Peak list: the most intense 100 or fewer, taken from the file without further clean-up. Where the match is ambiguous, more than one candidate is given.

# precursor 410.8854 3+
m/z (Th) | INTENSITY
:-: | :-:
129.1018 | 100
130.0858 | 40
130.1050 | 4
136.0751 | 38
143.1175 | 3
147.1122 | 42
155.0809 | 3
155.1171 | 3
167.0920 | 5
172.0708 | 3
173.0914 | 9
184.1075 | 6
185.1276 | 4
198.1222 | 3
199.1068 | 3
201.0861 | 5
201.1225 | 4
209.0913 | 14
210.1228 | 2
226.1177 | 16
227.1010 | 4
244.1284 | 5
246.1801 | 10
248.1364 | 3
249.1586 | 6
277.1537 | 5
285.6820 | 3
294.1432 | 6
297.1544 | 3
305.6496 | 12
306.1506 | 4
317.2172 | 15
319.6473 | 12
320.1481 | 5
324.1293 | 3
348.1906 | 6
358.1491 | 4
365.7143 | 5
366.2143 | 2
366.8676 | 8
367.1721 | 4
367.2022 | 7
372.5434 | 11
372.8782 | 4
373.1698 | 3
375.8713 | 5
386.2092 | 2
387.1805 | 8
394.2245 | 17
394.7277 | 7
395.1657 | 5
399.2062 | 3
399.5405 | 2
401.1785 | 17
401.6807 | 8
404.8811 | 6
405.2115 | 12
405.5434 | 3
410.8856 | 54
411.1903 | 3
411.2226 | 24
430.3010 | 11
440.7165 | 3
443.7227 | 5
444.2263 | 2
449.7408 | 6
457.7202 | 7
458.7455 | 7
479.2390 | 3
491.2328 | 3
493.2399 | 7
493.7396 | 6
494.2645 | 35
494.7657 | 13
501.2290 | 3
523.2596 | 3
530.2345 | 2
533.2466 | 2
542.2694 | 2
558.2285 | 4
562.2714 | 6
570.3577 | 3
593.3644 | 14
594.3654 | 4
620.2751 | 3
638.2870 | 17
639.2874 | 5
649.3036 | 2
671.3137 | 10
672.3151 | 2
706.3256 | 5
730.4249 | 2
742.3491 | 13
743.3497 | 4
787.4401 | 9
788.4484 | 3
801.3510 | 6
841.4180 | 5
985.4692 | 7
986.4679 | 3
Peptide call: DKAEGHYIAVK (confident, 99%)
Modified residues: none | Monoisotopic mass: 1229.6404 Da | Precursor error: -4.9 ppm | Intensity explained: 77% | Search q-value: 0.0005 | From protein: Uncharacterized protein (NVIE_001500, A0A060HFG1) | Protein positions: 38-48 | Taxon: Nitrososphaera viennensis | Residues the ladder does not order: none
Peaks accounted for:
147.1122,y1
246.1801,y2
317.2172,y3
430.3010,y4
593.3644,y5
730.4249,y6
365.7143,y6++
787.4401,y7
394.2245,y7++
458.7455,y8++
494.2645,y9++
372.5434,y10+++
244.1284,b2
501.2290,b5
638.2870,b6
319.6473,b6++
801.3510,b7
401.1785,b7++
457.7202,b8++
985.4692,b9
493.2399,b9++
129.1018,y1-H2O
130.0858,y1-NH3
449.7408,y8-H2O++
226.1177,b2-H2O
227.1010,b2-NH3
297.1544,b3-H2O
620.2751,b6-H2O
404.8811,precursor-H2O+++
405.2115,precursor-NH3+++
410.8856,precursor+++
173.0914,int(AE-CO)
185.1276,int(IA)
201.0861,int(AE)
249.1586,int(YI-CO)
277.1537,int(YI)
324.1293,int(EGH)
348.1906,int(YIA)
358.1491,int(GHY)
395.1657,int(AEGH)
136.0751,imm. Y
130.1050,y1-H2O isotope
320.1481,b6++ isotope
366.2143,y6++ isotope
372.8782,y10+++ isotope
394.7277,y7++ isotope
401.6807,b7++ isotope
405.5434,precursor-NH3+++ isotope
411.2226,precursor+++ isotope
493.7396,b9++ isotope
494.7657,y9++ isotope
594.3654,y5 isotope
639.2874,b6 isotope
788.4484,y7 isotope
986.4679,b9 isotope

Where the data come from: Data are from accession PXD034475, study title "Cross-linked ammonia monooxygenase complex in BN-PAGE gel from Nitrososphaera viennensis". Species sampled: Nitrososphaera viennensis EN76. Recorded for this sample: strain: EN76; material: membrane protein complex (ammonia monooxygenase band); treatment: DSSO cross-linking; medium: freshwater medium with ammonium chloride and pyruvate, continuous culture; extract: DDM membrane extract, BN-PAGE band 7. Digest: trypsin. Run on Q Exactive HF, fragmented with HCD.